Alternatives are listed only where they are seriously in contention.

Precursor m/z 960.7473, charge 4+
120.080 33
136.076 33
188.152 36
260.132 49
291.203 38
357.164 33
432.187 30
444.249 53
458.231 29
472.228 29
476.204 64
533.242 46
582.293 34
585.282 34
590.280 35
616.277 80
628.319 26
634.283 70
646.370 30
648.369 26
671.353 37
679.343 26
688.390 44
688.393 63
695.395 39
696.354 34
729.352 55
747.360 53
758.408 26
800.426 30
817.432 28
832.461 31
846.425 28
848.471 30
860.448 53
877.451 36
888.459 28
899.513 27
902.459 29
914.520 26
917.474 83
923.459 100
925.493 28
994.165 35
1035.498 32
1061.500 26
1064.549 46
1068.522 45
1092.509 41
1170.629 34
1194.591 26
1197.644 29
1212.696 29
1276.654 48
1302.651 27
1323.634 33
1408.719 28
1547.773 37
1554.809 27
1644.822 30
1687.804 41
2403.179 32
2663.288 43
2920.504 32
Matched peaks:
y5	688.390
y6	817.432
y19^3	758.408
y23	2663.288
y23^3	888.459
y26^3	994.165
b1	260.132
b3	476.204
b4	533.242
b5	634.283
b6	747.360
b7	860.448
b8	917.474
b9	1064.549
y5-17	671.353
y8-17	1092.509
y14-17	1687.804
y20-17	2403.179
y23-17^2	1323.634
b5-18	616.277
b6-18	729.352
Imm-F	120.080
Imm-Y	136.076
Possible sequences: {"[iTRAQ4plex]-DTDGTLLGFIGADFALRDLPQAGEIYEEPRYPR": 0.90}
PTMs: an iTRAQ 4-plex tag on the N-terminus
Calculated monoisotopic mass: 3838.9288 Da
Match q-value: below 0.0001
From protein: Uncharacterized protein (DN052_07885, A0A2W1K320)
Observed mass: 3838.960 Da

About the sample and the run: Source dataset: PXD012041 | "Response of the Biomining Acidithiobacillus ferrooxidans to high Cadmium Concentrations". The biological material was derived from Acidithiobacillus ferrooxidans ATCC 53993. Recorded for this sample: strain: ATCC 53993; material: cells; itraq mix: control (114), adapted to 100 mM CdSO4 (115), 60 min shock in 75 mM CdSO4 (116). Proteolytic enzyme: trypsin. Recorded on TripleTOF 5600.